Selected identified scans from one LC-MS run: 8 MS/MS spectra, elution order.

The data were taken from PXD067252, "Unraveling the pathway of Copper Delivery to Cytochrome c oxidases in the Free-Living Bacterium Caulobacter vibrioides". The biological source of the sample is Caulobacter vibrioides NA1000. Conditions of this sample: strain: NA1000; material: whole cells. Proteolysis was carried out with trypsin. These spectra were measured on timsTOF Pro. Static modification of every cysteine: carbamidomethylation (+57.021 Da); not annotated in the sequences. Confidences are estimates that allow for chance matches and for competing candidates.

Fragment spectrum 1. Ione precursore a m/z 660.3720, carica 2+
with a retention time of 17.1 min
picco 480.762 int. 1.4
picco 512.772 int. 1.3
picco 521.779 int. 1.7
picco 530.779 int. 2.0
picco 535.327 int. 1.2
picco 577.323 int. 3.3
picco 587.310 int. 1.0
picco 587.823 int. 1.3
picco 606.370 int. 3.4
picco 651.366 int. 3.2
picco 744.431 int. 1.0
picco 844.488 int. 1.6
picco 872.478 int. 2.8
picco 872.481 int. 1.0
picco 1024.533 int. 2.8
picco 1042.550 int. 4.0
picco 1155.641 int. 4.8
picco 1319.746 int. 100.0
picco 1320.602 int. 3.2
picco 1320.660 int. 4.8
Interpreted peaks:
mz,ion
577.323,y5
535.327,b5
606.370,b6
872.478,b8
530.779,b10^2
1042.550,b10-H2O
521.779,b10-H2O^2
1155.641,b11-H2O
651.366,parent-H2O^2
1319.746,parent
Top candidate: RAPPIAHESTLK, probability 0.90
Molecular formula: C58H98N18O17 | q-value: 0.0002 | Stretches of unproven order: R1-I5, S9-T10, L11-K12

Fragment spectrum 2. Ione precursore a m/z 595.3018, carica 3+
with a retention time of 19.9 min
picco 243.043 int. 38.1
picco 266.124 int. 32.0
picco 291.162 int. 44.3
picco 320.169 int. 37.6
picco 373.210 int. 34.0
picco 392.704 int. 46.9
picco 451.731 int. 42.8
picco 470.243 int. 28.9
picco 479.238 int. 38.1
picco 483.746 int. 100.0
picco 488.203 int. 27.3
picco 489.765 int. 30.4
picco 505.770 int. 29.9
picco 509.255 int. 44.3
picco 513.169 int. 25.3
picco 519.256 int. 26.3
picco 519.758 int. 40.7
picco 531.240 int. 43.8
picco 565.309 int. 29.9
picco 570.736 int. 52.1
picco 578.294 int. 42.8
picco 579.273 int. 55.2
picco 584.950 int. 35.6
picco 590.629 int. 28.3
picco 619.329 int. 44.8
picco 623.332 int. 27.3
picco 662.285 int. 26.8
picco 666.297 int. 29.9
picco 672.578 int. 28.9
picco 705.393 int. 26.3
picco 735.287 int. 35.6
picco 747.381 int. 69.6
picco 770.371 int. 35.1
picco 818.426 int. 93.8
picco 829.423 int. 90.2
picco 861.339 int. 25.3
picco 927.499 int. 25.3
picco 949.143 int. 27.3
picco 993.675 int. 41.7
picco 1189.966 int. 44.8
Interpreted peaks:
mz,ion
619.329,y5
747.381,y6
818.426,y7
829.423,b9
483.746,b10^2
Top candidate: VRDGTAASAHAQLMEAR, probability 0.90
Molecular formula: C72H122N26O25S | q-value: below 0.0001 | Stretches of unproven order: V1-A9, L13-R17

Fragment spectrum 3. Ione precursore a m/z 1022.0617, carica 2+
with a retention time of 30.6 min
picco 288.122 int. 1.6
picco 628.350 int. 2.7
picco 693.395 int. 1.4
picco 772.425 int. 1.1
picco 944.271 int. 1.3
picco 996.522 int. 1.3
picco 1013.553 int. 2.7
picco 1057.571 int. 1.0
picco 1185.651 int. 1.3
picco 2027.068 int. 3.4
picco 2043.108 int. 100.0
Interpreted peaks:
mz,ion
628.350,y5
1057.571,y9
1185.651,y10
693.395,y12^2
772.425,y14^2
288.122,b3
1013.553,parent-NH3^2
2043.108,parent
Top candidate: ASEIVSASIKDSVKPLNER, probability 0.90
Molecular formula: C87H151N25O31 | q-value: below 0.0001 | Stretches of unproven order: A1-E3, I4-V5, S6-A7, S8-I9, D11-K14, P15-R19

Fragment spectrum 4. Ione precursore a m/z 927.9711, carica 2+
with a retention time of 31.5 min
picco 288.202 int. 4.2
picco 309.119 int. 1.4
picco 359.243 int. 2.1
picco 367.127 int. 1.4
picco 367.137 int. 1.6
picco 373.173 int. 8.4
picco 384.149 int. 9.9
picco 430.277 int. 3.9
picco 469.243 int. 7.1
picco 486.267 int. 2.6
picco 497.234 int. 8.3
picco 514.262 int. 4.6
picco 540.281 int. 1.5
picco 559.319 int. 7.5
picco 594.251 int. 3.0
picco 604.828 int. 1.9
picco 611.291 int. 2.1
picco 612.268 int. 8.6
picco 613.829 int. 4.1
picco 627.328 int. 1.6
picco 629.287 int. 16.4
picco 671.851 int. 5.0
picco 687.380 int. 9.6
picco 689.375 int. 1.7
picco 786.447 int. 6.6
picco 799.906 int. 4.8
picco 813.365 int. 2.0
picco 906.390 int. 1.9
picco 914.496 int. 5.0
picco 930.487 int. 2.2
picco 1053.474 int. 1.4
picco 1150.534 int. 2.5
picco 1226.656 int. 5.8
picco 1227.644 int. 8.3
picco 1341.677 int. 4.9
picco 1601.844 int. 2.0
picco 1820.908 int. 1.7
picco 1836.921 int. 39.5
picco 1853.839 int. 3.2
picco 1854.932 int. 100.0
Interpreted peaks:
mz,ion
288.202,y2
359.243,y3
430.277,y4
559.319,y5
687.380,y6
786.447,y7
914.496,y8
1226.656,y11
613.829,y11^2
1341.677,y12
799.906,y15^2
514.262,b5
629.287,b6
813.365,b8
604.828,y11-H2O^2
384.149,b4-NH3
497.234,b5-NH3
612.268,b6-NH3
1150.534,b11-H2O
486.267,a5
1854.932,parent
373.173,int. SGLD
540.281,int. PSQQV
Top candidate: QQSGLDPSQQVQEAALR, probability 0.99
Molecular formula: C76H127N25O29 | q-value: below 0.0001 | Stretches of unproven order: S3-L5, P7-S8, L16-R17

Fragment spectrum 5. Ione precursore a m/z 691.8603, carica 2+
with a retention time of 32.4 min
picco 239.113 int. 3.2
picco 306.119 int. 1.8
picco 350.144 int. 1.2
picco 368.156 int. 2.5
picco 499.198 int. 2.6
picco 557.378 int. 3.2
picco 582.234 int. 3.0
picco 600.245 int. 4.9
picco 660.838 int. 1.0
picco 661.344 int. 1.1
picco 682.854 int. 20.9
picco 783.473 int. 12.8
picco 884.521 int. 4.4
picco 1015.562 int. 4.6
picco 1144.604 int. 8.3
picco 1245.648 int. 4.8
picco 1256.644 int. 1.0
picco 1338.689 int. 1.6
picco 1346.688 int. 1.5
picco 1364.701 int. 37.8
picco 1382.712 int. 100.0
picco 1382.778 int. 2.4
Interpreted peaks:
mz,ion
557.378,y5
783.473,y7
884.521,y8
1015.562,y9
1144.604,y10
1245.648,y11
239.113,b2
368.156,b3
499.198,b4
600.245,b5
350.144,b3-H2O
582.234,b5-H2O
682.854,parent-H2O^2
1382.712,parent
Top candidate: HTEMTPEGVLLR, probability 0.99
Molecular formula: C59H99N17O19S | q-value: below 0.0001 | Stretches of unproven order: P6-E7, G8-R12

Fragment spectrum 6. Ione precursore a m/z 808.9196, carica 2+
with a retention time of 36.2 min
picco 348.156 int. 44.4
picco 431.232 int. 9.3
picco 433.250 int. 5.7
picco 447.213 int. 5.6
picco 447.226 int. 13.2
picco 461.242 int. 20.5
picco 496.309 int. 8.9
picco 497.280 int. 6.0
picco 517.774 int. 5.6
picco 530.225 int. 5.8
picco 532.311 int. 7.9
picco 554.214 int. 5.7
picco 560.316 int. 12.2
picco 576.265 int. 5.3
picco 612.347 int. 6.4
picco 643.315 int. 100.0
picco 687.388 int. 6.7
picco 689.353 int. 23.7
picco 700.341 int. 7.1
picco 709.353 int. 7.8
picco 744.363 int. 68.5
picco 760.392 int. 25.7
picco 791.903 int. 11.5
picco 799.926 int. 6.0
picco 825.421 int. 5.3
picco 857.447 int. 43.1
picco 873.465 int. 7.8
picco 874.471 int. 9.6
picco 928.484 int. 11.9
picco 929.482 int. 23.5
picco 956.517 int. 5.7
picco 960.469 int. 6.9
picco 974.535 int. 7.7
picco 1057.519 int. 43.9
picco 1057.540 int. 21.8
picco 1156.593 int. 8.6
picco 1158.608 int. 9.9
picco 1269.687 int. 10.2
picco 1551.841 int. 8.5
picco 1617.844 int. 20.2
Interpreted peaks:
mz,ion
431.232,y4
643.315,y6
744.363,y7
857.447,y8
928.484,y9
1057.519,y10
1156.593,y11
1269.687,y12
348.156,b3
461.242,b4
560.316,b5
689.353,b6
760.392,b7
873.465,b8
974.535,b9
700.341,y13-NH3^2
496.309,b5-CH4SO
956.517,b9-H2O
433.250,a4
799.926,parent-H2O^2
447.226,int. SM[Oxidation]IV
Top candidate: LSM[Oxidation]IVEALTPDGAQR, probability 0.99
Molecular formula: C68H117N19O24S | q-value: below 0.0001 | Stretches of unproven order: L1-M3, P10-D11, G12-R15

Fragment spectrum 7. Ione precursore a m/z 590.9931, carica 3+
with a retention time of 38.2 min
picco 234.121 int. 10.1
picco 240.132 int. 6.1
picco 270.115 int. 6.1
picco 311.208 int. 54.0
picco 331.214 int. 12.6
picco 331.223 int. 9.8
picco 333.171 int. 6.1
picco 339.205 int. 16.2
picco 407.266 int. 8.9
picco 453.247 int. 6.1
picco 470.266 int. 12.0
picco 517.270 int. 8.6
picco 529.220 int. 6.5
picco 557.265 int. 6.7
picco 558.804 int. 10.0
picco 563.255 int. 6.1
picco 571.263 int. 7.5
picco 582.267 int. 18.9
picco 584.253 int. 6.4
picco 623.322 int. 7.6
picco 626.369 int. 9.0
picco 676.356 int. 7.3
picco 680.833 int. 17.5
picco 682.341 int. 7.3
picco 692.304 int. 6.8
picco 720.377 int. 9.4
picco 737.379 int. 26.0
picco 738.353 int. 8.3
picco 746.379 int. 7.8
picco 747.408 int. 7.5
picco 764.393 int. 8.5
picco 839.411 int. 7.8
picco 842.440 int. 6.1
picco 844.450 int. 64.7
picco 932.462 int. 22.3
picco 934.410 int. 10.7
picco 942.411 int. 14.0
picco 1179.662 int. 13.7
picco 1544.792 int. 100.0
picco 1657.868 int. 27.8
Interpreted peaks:
mz,ion
331.223,y2
558.804,y10^2
623.322,y11^2
680.833,y12^2
737.379,y13^2
1544.792,y14
1657.868,y15
626.369,y5-H2O
764.393,y14-NH3^2
Top candidate: LLALDEGAACLVVDRR, probability 0.90
Molecular formula: C75H131N23O24S | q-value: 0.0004 | Stretches of unproven order: G7-D14

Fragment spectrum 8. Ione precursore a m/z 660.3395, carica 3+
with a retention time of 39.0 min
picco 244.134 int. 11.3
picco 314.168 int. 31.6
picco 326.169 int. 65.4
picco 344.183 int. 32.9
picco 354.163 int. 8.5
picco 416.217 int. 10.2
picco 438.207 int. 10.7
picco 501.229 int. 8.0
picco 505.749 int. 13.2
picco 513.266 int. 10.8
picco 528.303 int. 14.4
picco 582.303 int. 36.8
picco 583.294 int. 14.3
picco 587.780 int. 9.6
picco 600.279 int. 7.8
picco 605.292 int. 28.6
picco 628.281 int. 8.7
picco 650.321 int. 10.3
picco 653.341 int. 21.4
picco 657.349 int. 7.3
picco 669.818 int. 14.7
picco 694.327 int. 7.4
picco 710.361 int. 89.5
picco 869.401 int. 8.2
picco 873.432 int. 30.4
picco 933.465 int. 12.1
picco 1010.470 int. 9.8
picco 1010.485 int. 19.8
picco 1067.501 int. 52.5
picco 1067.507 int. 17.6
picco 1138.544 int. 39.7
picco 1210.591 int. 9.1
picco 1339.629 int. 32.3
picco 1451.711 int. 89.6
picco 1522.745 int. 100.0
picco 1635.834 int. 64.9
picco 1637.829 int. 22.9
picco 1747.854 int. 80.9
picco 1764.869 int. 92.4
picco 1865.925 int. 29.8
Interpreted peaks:
mz,ion
582.303,y4
653.341,y5
710.361,y6
873.432,y7
1010.485,y8
505.749,y8^2
1067.507,y9
1138.544,y10
605.292,y11^2
669.818,y12^2
1451.711,y13
1522.745,y14
1635.834,y15
1764.869,y16
1865.925,y17
933.465,y17^2
344.183,b3
528.303,b5
1747.854,y16-NH3
326.169,b3-H2O
Top candidate: LTELALEAAGHYGAPYFR, probability 0.99
Molecular formula: C92H135N23O26 | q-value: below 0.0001 | Stretches of unproven order: P15-R18